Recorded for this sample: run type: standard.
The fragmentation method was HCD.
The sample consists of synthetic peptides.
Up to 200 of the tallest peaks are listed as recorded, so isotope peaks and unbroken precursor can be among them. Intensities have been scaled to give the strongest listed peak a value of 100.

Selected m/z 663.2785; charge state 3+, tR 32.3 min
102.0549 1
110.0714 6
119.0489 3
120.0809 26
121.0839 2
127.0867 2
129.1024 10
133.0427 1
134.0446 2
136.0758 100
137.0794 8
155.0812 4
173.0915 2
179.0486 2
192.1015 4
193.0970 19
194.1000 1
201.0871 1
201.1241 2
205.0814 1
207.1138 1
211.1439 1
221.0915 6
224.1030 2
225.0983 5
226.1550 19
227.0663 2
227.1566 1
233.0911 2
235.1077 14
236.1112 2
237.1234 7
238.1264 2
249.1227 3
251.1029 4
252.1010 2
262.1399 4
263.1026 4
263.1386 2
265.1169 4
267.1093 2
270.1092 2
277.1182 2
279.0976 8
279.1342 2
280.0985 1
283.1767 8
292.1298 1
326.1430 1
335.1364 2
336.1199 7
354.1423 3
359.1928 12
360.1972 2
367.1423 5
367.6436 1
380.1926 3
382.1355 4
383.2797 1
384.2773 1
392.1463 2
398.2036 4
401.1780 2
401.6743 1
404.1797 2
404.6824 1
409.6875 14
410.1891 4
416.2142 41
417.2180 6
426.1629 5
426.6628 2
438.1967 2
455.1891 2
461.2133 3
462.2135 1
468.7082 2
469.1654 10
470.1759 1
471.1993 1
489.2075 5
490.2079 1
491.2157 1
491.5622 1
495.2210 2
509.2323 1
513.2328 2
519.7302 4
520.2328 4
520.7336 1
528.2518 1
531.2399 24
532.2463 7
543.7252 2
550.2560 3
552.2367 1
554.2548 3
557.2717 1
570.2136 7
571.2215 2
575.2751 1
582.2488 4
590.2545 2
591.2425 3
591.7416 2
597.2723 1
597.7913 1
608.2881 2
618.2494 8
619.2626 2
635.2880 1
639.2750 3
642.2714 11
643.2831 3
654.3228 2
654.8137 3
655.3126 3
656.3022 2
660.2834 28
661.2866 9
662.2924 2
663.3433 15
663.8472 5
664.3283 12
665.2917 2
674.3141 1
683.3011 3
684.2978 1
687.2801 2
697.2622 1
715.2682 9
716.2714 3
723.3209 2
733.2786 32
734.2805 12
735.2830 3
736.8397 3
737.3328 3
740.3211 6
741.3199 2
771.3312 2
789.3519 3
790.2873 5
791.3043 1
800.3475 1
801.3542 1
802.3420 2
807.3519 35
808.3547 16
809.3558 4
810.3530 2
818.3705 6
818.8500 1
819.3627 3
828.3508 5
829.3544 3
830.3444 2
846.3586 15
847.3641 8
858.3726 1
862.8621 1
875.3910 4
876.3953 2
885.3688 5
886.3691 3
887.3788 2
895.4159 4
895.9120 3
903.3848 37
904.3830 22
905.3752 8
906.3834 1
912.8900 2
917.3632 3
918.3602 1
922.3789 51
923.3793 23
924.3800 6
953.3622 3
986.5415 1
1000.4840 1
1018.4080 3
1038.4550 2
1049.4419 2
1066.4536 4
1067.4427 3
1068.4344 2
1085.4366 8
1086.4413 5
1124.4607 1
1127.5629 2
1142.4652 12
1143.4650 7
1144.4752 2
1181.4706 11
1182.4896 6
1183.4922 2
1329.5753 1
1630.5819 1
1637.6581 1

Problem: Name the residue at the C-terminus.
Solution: Aspartate, symbol D.

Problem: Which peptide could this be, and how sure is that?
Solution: YTSHEDIGYDFEDGPKD, almost certain

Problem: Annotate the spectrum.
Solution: 134.0446 (y1), 262.1399 (y2), 359.1928 (y3), 416.2142 (y4), 531.2399 (y5), 660.2834 (y6), 807.3519 (y7), 404.1797 (y7(2+)), 922.3789 (y8), 1085.4366 (y9), 1142.4652 (y10), 818.8500 (y14(2+)), 912.8900 (y16(2+)), 265.1169 (b2), 489.2075 (b4), 618.2494 (b5), 733.2786 (b6), 367.1423 (b6(2+)), 846.3586 (b7), 903.3848 (b8), 1066.4536 (b9), 1181.4706 (b10), 591.2425 (b10(2+)), 398.2036 (y4-H2O), 513.2328 (y5-H2O), 642.2714 (y6-H2O), 1067.4427 (y9-H2O), 1124.4607 (y10-H2O), 471.1993 (b4-H2O), 715.2682 (b6-H2O), 828.3508 (b7-H2O), 885.3688 (b8-H2O), 237.1234 (a2), 461.2133 (a4), 590.2545 (a5), 818.3705 (a7), 875.3910 (a8), 1038.4550 (a9), 127.0867 (int(GP-CO)), 155.0812 (int(GP)), 193.0970 (int(GY-CO)), 221.0915 (int(GY)), 225.0983 (int(SH)), 226.1550 (int(PK)), 235.1077 (int(DF-CO)), 249.1227 (int(FE-CO)), 251.1029 (int(YD-CO)), 263.1026 (int(DF)), 267.1093 (int(HE)), 270.1092 (int(DGP)), 277.1182 (int(FE)), 279.0976 (int(YD)), 283.1767 (int(GPK)), 326.1430 (int(TSH)), 336.1199 (int(GYD)), 354.1423 (int(SHE)), 382.1355 (int(HED)), 392.1463 (int(DFE)), 426.1629 (int(YDF)), 455.1891 (int(TSHE)), 469.1654 (int(SHED)), 495.2210 (int(HEDI)), 102.0549 (imm. E), 110.0714 (imm. H), 120.0809 (imm. F), 136.0758 (imm. Y), 121.0839 (imm. F isotope), 137.0794 (imm. Y isotope), 194.1000 (int(GY-CO) isotope), 227.1566 (int(PK) isotope), 236.1112 (int(DF-CO) isotope), 238.1264 (a2 isotope), 280.0985 (int(YD) isotope), 360.1972 (y3 isotope), 367.6436 (b6(2+) isotope), 404.6824 (y7(2+) isotope), 417.2180 (y4 isotope), 462.2135 (a4 isotope), 490.2079 (b4 isotope), 532.2463 (y5 isotope), 591.7416 (b10(2+) isotope), 661.2866 (y6 isotope), 662.2924 (y6 2nd isotope), 716.2714 (b6-H2O isotope), 734.2805 (b6 isotope), 735.2830 (b6 2nd isotope), 808.3547 (y7 isotope), 809.3558 (y7 2nd isotope), 810.3530 (y7 3rd isotope), 829.3544 (b7-H2O isotope), 847.3641 (b7 isotope), 876.3953 (a8 isotope), 886.3691 (b8-H2O isotope), 887.3788 (b8-H2O 2nd isotope), 904.3830 (b8 isotope), 923.3793 (y8 isotope), 924.3800 (y8 2nd isotope), 1086.4413 (y9 isotope), 1143.4650 (y10 isotope), 1144.4752 (y10 2nd isotope)

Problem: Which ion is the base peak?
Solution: Ion imm. Y is the peak at m/z 136.0758: the immonium ion of tyrosine.

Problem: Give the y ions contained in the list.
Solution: y1, y2, y3, y4, y5, y6, y7, y8, y9, y10, y14 and y16.